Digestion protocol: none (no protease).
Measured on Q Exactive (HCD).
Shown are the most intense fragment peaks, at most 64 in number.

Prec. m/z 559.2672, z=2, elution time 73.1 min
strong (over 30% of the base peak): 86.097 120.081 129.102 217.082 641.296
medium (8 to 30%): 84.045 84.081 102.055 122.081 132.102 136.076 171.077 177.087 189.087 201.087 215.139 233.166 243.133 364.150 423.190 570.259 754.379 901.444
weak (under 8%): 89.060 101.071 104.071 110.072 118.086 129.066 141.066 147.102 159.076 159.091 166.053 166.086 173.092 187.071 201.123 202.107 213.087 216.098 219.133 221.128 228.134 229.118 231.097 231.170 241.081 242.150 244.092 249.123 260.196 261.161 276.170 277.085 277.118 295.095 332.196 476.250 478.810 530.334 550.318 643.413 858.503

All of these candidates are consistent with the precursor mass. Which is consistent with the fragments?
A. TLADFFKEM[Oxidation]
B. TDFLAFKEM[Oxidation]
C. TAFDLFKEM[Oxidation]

B, which is TDFLAFKEM[Oxidation]. b and y ions matched: 5 for A, 9 for B and 5 for C.

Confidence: secure
Peak annotations:
166.053  y1
295.095  y2
423.190  y3
570.259  y4
641.296  y5
754.379  y6
901.444  y7
217.082  b2
364.150  b3
231.097  y2-CH4SO
277.085  y2-H2O
277.118  y4-NH3++
189.087  a2
233.166  internal FL-CO
261.161  internal FL
276.170  internal FK
332.196  internal FLA
476.250  internal AFKE
84.045  imm(E-H2O)
84.081  imm(K-NH3)
86.097  imm(L/I)
102.055  imm(E)
120.081  imm(F)